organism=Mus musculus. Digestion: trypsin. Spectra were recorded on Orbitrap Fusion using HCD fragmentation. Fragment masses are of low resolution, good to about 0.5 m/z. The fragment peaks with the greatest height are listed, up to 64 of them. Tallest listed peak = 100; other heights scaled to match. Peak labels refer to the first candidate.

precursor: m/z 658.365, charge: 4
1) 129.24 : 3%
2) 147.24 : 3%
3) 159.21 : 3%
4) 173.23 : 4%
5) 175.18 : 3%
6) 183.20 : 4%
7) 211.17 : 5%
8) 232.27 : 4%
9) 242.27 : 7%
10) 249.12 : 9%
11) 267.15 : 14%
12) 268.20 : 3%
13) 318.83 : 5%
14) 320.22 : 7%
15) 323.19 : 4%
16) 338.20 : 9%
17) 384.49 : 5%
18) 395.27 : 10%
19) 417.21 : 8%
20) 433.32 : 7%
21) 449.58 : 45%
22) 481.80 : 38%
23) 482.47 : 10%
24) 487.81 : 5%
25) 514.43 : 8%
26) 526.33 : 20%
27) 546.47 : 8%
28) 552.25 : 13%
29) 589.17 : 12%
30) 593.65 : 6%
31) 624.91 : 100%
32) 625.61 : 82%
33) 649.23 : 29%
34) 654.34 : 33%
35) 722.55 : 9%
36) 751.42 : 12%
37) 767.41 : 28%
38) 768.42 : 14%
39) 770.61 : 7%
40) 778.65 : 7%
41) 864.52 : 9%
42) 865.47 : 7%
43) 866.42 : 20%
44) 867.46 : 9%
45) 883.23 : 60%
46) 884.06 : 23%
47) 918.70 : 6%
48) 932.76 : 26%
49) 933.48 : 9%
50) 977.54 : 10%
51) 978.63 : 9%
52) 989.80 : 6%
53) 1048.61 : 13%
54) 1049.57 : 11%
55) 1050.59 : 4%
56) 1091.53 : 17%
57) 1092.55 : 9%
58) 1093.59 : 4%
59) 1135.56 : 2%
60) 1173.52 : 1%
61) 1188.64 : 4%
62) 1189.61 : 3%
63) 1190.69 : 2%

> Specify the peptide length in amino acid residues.
Residues: 25.

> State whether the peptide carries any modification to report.
No.

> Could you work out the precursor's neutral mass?
2629.431 Da; that is (m/z − 1.00728) times 4.

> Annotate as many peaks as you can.
y(1) 175.18, b(2) 211.17, y(2) 232.27, y(6)++ 384.49, y(3) 395.27, b(14)+++ 449.58, b(15)+++ 481.80, y(4) 526.33, b(18)+++ 589.17, b(13)++ 624.91, b(6) 649.23, y(5) 654.34, y(6) 767.41, y(6) isotope 768.42, b(16)++ 770.61, y(7) 866.42, y(7) isotope 867.46, b(18)++ 883.23, b(19)++ 932.76, y(8)-NH3 977.54, y(9) 1091.53, y(9) isotope 1092.55, y(10) 1188.64, y(10) isotope 1189.61

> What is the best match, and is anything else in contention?
LPPGRKPPGPPPGPPPPQVLQMYGR
Confidence in the match: secure

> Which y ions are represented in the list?
y1, y2, y3, y4, y5, y6, y7, y9 and y10.

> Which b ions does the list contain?
b2, b6, b13, b14, b15, b16, b18 and b19.

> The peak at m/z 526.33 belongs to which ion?
m/z 526.33: y(4), the last 4 residues (MYGR), charge 1+.

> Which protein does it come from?
WW domain-binding protein 11 (Wbp11, Q923D5), residues 193 to 217.